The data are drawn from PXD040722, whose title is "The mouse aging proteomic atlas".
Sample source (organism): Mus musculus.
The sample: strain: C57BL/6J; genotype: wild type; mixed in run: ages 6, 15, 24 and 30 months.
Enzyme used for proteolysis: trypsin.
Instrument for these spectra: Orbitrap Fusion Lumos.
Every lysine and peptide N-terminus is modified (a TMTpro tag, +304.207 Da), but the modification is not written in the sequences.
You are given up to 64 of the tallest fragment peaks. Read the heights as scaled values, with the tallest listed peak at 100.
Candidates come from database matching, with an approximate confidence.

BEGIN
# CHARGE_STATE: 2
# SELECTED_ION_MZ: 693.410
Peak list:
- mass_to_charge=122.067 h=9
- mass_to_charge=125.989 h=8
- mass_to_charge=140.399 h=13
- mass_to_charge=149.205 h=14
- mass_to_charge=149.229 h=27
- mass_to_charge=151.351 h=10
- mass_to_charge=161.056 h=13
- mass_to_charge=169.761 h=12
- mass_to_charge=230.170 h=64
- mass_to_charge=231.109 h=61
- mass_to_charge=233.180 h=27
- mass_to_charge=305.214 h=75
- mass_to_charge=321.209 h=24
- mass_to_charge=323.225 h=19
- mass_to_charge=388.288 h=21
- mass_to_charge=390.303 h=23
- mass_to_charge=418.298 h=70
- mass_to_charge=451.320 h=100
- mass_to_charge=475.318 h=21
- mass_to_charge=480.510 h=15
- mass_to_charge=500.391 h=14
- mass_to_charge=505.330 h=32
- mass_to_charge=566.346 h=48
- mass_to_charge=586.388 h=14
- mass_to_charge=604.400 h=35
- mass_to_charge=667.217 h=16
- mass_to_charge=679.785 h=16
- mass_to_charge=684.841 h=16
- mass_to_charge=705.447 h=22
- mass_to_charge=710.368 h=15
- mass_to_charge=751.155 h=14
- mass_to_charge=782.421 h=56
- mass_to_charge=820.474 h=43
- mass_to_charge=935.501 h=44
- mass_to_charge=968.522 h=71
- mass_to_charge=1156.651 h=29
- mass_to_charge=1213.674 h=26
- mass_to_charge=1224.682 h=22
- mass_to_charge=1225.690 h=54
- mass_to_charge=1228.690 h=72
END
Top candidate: LSVTDDK (0.99)
Modified residues: only the fixed ones | Formula: C48[13C]14H106N10[15N]4O20 | Explained intensity: 49% | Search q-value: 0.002 | From protein: Nebulin (Neb, A0A571BF58) | Location: 6353-6359 | Taxon: Mus musculus | Neutral mass: 1384.805 Da | Order not fixed by the main ion series: none
Peak annotations: 305.214 tag ion, 390.303 a1+, 418.298 b1+, 451.320 y1+, 505.330 b2+, 566.346 y2+, 586.388 b3-H2O+, 604.400 b3+, 705.447 b4+, 782.421 y4+, 820.474 b5+, 935.501 b6+, 968.522 y6+